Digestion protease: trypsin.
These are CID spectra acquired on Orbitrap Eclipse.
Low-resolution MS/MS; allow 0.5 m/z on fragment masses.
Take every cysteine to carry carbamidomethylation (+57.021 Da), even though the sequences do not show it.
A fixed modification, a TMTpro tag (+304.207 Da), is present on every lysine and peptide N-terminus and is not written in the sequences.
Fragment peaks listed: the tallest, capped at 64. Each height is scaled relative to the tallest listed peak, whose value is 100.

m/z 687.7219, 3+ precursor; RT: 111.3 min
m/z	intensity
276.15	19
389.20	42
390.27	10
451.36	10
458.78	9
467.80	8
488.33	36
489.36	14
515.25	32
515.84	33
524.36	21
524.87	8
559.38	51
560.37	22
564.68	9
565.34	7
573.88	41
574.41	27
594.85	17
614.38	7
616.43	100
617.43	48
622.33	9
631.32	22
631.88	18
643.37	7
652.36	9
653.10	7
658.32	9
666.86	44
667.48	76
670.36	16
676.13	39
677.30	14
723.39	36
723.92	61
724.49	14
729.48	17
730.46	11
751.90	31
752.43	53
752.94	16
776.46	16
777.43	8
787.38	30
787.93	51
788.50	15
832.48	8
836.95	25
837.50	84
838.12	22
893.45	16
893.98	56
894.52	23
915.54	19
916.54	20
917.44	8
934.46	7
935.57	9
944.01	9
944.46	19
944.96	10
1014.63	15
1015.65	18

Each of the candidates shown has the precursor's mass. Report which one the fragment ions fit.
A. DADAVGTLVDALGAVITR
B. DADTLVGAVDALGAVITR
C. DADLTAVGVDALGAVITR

Best fit: A
b and y ions matched in the spectrum: 14 for A, 8 for B and 8 for C.

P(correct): 99%
Explained peaks: 616.43 [y6]; 893.98 [b16++]; 559.38 [y5]; 617.43 [y6 iso1]; 666.86 [b11++]; 389.20 [y3]; 573.88 [b9++]; 723.39 [b12++]; 488.33 [y4]; 751.90 [b13++]; 787.38 [b14++]; 836.95 [b15++]; 631.32 [b10++]; 560.37 [y5 iso1]; 916.54 [b7-H2O]; 276.15 [y2]; 915.54 [y9]; 729.48 [y7]; 776.46 [b5]; 1014.63 [y10]; 489.36 [y4 iso1]; 390.27 [y3 iso1]; 564.68 [y11++ or b9-H2O++]; 944.01 [b17++]; 777.43 [b5 iso1]; 467.80 [b7++]; 917.44 [b7-H2O iso1]; 934.46 [b7]; 643.37 [y13++]